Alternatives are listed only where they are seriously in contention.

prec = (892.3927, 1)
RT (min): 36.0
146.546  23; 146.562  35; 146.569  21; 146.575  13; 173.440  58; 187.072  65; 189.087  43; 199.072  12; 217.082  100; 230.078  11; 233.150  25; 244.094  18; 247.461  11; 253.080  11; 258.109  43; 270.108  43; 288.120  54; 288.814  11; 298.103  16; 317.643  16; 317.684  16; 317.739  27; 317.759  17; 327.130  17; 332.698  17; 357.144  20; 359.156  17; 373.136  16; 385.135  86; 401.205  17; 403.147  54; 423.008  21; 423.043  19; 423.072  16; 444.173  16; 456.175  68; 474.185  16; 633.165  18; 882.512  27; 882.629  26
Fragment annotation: 217.082 b2, 385.135 b4-18, 456.175 b5-18, 187.072 int. AD, 403.147 b4, 288.120 b3, 189.087 a2, 258.109 int. ADA, 233.150 y2, 244.094 int. DAG, 359.156 int. AGET, 401.205 y4-18, 474.185 b5, 373.136 int. DAGE
Peptide matches:
1. SEADAGETL [very strong]
PTMs: none
Calculated mass: 891.3822 Da
Backbone bonds with an ion: 5 of 8
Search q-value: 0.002
Species: Homo sapiens
Order taken from the database: S1-E2, G6-E7, T8-L9

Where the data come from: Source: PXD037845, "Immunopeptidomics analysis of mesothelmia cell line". Species of origin: Homo sapiens. Prep note: protease digestion skipped. Mass spectrometer used: Orbitrap Fusion.